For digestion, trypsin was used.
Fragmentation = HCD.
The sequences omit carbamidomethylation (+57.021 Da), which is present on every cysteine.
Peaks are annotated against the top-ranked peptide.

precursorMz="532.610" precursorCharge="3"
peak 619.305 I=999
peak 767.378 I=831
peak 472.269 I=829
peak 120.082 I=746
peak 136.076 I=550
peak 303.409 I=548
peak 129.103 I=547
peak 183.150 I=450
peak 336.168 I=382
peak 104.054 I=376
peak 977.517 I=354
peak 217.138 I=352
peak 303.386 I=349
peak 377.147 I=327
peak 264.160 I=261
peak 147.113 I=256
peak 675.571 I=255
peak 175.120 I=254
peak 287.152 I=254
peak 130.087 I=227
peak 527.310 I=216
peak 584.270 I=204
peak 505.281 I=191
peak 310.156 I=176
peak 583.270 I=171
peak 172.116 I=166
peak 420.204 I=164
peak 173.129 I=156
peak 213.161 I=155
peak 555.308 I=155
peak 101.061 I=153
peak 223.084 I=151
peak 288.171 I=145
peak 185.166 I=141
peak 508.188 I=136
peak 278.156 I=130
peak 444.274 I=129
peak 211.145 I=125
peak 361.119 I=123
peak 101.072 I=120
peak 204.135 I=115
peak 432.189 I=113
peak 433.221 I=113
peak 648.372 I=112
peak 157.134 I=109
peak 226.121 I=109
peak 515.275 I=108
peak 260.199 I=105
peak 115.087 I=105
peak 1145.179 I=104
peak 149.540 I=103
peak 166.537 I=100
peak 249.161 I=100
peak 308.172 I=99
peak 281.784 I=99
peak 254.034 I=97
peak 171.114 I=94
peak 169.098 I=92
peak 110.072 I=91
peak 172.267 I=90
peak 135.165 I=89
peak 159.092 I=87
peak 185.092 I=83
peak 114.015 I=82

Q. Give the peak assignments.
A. 147.113 (y(1) +K); 260.199 (y(2) +I); 505.281 (y(4) +NM); 767.378 (y(6) +FD); 977.517 (y(8) +PL); 472.269 (b(4)); 619.305 (b(5) +M[Oxidation]); 310.156 (b(5)^2); 129.103 (y(1)-18); 130.087 (y(1)-17); 287.152 (b(2)-17); 555.308 (b(5)-64); 444.274 (a(4)); 361.119 (internal-DNM); 377.147 (internal-FDN); 508.188 (internal-FDNM); 104.054 (imm(M)); 120.082 (imm(F))

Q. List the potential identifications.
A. FRPAM[Oxidation]PLFDNMIK, secure